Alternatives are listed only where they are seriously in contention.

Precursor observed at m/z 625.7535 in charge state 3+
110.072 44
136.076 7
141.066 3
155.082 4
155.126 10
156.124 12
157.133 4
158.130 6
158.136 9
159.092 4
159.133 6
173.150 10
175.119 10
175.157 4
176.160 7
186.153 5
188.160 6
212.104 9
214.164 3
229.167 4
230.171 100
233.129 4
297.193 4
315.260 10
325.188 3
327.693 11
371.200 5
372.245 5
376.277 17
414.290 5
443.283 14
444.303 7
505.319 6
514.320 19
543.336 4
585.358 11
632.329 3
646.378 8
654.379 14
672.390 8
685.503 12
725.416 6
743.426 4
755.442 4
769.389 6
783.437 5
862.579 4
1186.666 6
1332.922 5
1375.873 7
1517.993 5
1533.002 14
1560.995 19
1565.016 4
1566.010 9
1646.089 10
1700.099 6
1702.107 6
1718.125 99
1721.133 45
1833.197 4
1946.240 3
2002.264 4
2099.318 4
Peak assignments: 230.171 (whole tag); 315.260 (a(1)+); 376.277 (y(1)+); 414.290 (b(2)+); 505.319 (y(2)+); 543.336 (b(3)+); 862.579 (y(3)+); 1332.922 (y(5)+); 1533.002 (y(7)+)
Plausible peptides:
- (tmt)-IAEK(tmt)IK(tmt)EK(tmt) (confidence 90%)
Modified residues: a TMT 6/10/11-plex tag on the N-terminus, a TMT 6/10/11-plex tag on K4, a TMT 6/10/11-plex tag on K6 and a TMT 6/10/11-plex tag on K8; Chemical formula: C75[13C]16H159N15[15N]4O21; Monoisotopic mass: 1874.2376 Da; Explained intensity: 23%; Source protein: Eukaryotic translation initiation factor 3 subunit J (EIF3J, O75822); Position in protein: 77-84; Protein's organism: Homo sapiens; Precursor neutral mass: 1874.239 Da; Order taken from the database: K4-I5

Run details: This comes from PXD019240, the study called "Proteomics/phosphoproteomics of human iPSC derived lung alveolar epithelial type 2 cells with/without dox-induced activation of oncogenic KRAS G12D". Organism of origin: Homo sapiens. Sample conditions: strain: iPSC line with NKX2-1 GFP and SFTPC tdTomato reporters; material: iPSC-derived alveolar epithelial type 2 cells; genotype: doxycycline-inducible KRAS G12D in AAVS1; extract: whole proteome; tmt mix: doxycycline vs vehicle. Proteolysis was carried out with trypsin. Data acquired on Q Exactive HF-X. Note that fragments of known charge are reported as if singly charged.